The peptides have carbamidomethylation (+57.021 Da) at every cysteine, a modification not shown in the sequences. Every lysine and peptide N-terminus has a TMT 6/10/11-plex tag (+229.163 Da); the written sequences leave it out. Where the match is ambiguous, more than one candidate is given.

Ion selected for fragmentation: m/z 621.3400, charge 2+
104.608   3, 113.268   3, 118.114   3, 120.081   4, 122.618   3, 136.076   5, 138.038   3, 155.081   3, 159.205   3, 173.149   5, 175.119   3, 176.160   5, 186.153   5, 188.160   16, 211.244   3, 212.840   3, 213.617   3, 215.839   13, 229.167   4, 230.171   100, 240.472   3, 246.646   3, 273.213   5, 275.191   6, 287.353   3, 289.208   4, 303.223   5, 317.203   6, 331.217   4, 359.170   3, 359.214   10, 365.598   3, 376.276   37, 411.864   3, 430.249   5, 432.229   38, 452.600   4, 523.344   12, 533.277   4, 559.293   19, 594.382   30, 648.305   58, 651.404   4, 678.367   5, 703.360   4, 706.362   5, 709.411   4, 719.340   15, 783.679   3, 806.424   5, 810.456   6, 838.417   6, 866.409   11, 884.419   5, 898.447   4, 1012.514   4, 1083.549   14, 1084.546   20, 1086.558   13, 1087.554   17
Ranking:
  SDTDAFK (0.90)
Modified residues: only the fixed ones
Molecular formula: C49[13C]8H90N10[15N]2O18
Calculated mass: 1240.6705 Da
Share of listed intensity explained: 56%
Bonds covered: 6 of 6
From protein: Carnitine O-palmitoyltransferase 2, mitochondrial (Cpt2, P52825)
Position in protein: 183-189
Taxon: Mus musculus
Measured neutral mass: 1240.665 Da
Peak identities: [(230.171, "cleaved tag"), (648.305, "b4+"), (432.229, "b2+"), (376.276, "y1+"), (594.382, "y3+"), (719.340, "b5+"), (523.344, "y2+"), (866.409, "b6+"), (810.456, "y5+"), (317.203, "b1+"), (838.417, "a6+"), (289.208, "a1+"), (709.411, "y4+"), (120.081, "immonium F"), (533.277, "b3+")]

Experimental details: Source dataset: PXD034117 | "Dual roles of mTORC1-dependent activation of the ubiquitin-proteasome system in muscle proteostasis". The sample was obtained from Mus musculus. Recorded for this sample: material: skeletal muscle. Peptides were generated by digestion with trypsin. MS used: Q Exactive HF.